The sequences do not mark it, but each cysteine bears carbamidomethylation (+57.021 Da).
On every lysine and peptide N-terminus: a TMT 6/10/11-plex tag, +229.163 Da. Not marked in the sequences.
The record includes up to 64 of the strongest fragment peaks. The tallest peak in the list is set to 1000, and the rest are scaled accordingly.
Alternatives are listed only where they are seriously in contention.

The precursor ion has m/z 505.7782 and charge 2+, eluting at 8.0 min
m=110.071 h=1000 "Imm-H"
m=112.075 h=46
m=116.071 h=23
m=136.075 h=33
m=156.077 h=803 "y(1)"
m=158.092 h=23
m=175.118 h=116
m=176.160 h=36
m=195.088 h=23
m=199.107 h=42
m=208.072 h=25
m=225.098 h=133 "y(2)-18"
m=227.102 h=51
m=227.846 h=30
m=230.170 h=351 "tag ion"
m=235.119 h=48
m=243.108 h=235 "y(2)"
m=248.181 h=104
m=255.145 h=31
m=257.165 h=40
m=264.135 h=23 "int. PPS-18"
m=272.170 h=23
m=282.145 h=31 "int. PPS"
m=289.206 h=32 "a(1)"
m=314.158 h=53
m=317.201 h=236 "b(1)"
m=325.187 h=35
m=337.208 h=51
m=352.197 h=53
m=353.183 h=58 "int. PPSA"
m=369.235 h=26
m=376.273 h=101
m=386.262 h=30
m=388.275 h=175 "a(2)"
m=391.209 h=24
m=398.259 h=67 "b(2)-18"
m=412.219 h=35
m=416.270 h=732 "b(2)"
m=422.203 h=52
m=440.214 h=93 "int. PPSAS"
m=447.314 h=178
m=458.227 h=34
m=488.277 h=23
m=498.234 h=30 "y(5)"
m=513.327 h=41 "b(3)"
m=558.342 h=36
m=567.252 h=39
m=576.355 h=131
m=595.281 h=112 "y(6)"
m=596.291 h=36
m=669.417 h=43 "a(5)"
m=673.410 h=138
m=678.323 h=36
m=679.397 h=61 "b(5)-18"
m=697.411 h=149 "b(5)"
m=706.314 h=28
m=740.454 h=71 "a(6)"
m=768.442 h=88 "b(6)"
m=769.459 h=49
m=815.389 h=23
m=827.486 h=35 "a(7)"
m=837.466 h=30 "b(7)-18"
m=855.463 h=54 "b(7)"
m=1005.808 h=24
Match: SVPPSASH
Estimated confidence: almost certain, 98%
PTMs: only the fixed ones; Monoisotopic mass: 1009.5395 Da; Protein: Ceruloplasmin (CP, P00450); Precursor neutral mass: 1009.542 Da

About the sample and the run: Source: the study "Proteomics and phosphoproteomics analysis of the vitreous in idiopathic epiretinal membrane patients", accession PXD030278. Sampled organism(s): Homo sapiens. The digestion used trypsin. Fragment spectra were generated by HCD and measured on Orbitrap Exploris 480.